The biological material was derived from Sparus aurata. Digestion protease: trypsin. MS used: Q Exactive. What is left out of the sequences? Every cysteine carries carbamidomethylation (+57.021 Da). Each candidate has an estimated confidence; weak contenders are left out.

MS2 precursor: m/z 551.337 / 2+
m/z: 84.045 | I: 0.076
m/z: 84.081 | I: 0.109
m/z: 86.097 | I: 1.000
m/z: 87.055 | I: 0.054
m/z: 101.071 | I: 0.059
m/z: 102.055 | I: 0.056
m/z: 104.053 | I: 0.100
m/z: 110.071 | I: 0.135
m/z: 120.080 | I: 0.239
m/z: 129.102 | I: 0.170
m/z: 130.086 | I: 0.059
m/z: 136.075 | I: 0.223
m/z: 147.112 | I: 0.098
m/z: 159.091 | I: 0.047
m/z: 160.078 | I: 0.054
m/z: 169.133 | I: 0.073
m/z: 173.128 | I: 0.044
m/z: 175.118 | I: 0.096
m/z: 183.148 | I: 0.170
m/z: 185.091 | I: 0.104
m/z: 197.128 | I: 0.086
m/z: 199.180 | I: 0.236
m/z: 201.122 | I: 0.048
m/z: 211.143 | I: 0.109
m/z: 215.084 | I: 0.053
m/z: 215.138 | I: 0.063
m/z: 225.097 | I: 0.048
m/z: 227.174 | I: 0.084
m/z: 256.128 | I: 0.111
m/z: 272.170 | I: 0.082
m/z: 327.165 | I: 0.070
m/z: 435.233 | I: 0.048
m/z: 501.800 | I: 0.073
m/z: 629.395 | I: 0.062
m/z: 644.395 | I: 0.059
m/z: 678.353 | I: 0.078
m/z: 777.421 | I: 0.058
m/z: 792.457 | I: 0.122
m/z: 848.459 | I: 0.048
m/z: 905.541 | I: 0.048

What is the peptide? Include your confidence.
{"VPLYGLLQAK": "confident, 99%"}

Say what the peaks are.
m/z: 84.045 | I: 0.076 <Imm-Q-17>
m/z: 84.081 | I: 0.109 <Imm-K-17>
m/z: 86.097 | I: 1.000 <Imm-L/I>
m/z: 87.055 | I: 0.054 <unknown>
m/z: 101.071 | I: 0.059 <Imm-Q>
m/z: 102.055 | I: 0.056 <unknown>
m/z: 104.053 | I: 0.100 <unknown>
m/z: 110.071 | I: 0.135 <unknown>
m/z: 120.080 | I: 0.239 <unknown>
m/z: 129.102 | I: 0.170 <y1-18>
m/z: 130.086 | I: 0.059 <y1-17>
m/z: 136.075 | I: 0.223 <Imm-Y>
m/z: 147.112 | I: 0.098 <y1>
m/z: 159.091 | I: 0.047 <unknown>
m/z: 160.078 | I: 0.054 <unknown>
m/z: 169.133 | I: 0.073 <a2>
m/z: 173.128 | I: 0.044 <unknown>
m/z: 175.118 | I: 0.096 <unknown>
m/z: 183.148 | I: 0.170 <int(PL-28)>
m/z: 185.091 | I: 0.104 <unknown>
m/z: 197.128 | I: 0.086 <b2>
m/z: 199.180 | I: 0.236 <int(LL-28)>
m/z: 201.122 | I: 0.048 <y2-17>
m/z: 211.143 | I: 0.109 <int(PL)>
m/z: 215.084 | I: 0.053 <unknown>
m/z: 215.138 | I: 0.063 <unknown>
m/z: 225.097 | I: 0.048 <unknown>
m/z: 227.174 | I: 0.084 <int(LL)>
m/z: 256.128 | I: 0.111 <unknown>
m/z: 272.170 | I: 0.082 <unknown>
m/z: 327.165 | I: 0.070 <unknown>
m/z: 435.233 | I: 0.048 <unknown>
m/z: 501.800 | I: 0.073 <y9^2>
m/z: 629.395 | I: 0.062 <y6>
m/z: 644.395 | I: 0.059 <unknown>
m/z: 678.353 | I: 0.078 <unknown>
m/z: 777.421 | I: 0.058 <unknown>
m/z: 792.457 | I: 0.122 <y7>
m/z: 848.459 | I: 0.048 <unknown>
m/z: 905.541 | I: 0.048 <y8>

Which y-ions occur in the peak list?
y1, y6, y7, y8 and y9.

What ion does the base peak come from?
Assignment for m/z 86.097: Imm-L/I, i.e. the immonium ion of leucine or isoleucine.